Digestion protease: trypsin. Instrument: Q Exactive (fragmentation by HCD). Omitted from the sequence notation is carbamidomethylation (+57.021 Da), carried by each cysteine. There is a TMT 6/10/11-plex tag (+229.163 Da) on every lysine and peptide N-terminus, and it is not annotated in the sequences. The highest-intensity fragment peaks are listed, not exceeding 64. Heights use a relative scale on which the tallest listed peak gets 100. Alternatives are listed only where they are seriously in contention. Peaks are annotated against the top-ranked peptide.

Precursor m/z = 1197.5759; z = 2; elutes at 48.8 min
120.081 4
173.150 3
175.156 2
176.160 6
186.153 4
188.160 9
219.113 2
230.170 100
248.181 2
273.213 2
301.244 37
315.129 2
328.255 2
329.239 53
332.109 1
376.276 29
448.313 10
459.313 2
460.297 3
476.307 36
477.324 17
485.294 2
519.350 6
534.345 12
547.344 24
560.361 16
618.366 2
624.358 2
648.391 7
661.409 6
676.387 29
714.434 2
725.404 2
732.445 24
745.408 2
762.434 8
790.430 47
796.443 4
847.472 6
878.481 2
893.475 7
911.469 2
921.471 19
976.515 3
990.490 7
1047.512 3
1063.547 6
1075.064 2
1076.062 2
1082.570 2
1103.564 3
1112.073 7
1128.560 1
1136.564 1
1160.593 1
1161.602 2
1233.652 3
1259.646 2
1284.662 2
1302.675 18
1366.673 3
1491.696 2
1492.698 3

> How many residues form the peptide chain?
The peptide is 17 residues long.

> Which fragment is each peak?
120.08 (Imm-F), 219.11 (internal-FA), 230.17 (cleaved tag), 301.24 (a1+), 315.13 (internal-AEN), 329.24 (b1+), 332.11 (internal-SED), 376.28 (y1+), 448.31 (a2+), 459.31 (y2-H2O+), 460.30 (y2-NH3+), 476.31 (b2+), 477.32 (y2+), 519.35 (a3+), 547.34 (b3+), 560.36 (y3-CH4SO+), 624.36 (y3+), 648.39 (a4+), 661.41 (y4-CH4SO+), 676.39 (b4+), 725.40 (y4+), 732.45 (y5-CH4SO+), 762.43 (a5+), 790.43 (b5+), 796.44 (y5+), 847.47 (y6-CH4SO+), 911.47 (y6+), 976.52 (y7-CH4SO+), 1063.55 (y8-CH4SO+), 1233.65 (y10-CH4SO+)

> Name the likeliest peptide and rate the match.
  VFAENM(+15.99)CGLSEDATM(+15.99)TK (0.99)

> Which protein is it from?
Myosin-binding protein C, slow-type (Mybpc1, A0A571BEN1), residues 974 to 990.